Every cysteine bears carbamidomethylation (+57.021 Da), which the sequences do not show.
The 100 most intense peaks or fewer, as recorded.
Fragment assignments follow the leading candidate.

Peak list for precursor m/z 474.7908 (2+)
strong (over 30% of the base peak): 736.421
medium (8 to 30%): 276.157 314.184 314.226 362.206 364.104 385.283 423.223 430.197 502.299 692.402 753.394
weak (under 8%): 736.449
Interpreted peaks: 276.157 is y2; 423.223 is y3; 736.421 is y6
Ranked matches:
1. IVLTVFEK [highly likely, 90%]
Modified residues: none
Molecular formula: C46H77N9O12
Calculated mass: 947.5692 Da
Matched intensity: 53%
Cleavages seen: 3 of 7

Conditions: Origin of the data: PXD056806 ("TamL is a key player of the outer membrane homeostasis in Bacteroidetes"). The sample was taken from Flavobacterium johnsoniae. The sample: medium: CYE medium. Protease for the digest: trypsin. Source instrument: timsTOF Pro.